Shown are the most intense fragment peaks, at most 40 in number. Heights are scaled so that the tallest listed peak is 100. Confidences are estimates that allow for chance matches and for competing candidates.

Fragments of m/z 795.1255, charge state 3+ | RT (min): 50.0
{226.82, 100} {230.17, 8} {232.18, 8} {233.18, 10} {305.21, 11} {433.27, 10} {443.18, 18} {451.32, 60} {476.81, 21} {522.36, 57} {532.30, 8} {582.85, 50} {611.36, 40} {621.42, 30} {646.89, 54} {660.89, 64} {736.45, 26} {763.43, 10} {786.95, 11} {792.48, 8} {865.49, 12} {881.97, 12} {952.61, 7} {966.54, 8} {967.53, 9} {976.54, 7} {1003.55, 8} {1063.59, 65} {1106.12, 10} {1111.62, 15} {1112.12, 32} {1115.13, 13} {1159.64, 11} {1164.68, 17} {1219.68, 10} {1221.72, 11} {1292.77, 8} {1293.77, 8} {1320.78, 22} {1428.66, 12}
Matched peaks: 451.32 (y1 +K[TMTpro]), 522.36 (y2 +A), 621.42 (y3 +V), 736.45 (y4 +D), 865.49 (y5 +E), 966.54 (y6 +T), 1063.59 (y7 +P), 532.30 (y7++), 1219.68 (y9 +GV), 433.27 (b1 +[TMTpro]-Q), 952.61 (b3 +K[TMTpro]S), 476.81 (b3++), 1164.68 (b5 +PD), 582.85 (b5++), 1221.72 (b6 +G), 611.36 (b6++), 1320.78 (b7 +V), 660.89 (b7++), 881.97 (b11++), 967.53 (y13-NH3++), 1292.77 (a7), 443.18 (internal-PTED), 305.21 (tag ion), 1293.77 (a7 isotope)
Top hit: [TMTpro]-QK[TMTpro]SPDGVPTEDVAK[TMTpro]
Est. probability: 99%
Lower-ranked matches: n/a
PTMs: a TMTpro tag on the N-terminus, a TMTpro tag on K2 and a TMTpro tag on K14
Chemical formula: C86[13C]21H178N20[15N]6O33
Precursor error: -1.2 ppm
Share of listed intensity explained: 65%
Bonds covered: 11 of 13
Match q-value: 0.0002
Protein's organism: Bdellovibrio bacteriovorus
Neutral mass: 2382.355 Da
Stretches of unproven order: K2-S3, P4-D5

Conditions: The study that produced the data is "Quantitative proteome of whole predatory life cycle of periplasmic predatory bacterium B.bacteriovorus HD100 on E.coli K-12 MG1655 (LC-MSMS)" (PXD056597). The sample was prepared from Bdellovibrio bacteriovorus HD100. Sample conditions: strain: HD100 and K-12 MG1655; material: cell pellet; genotype: wild type; medium: Ca/HEPES buffer. Enzyme used for proteolysis: trypsin. Acquisition instrument: Orbitrap Fusion Lumos.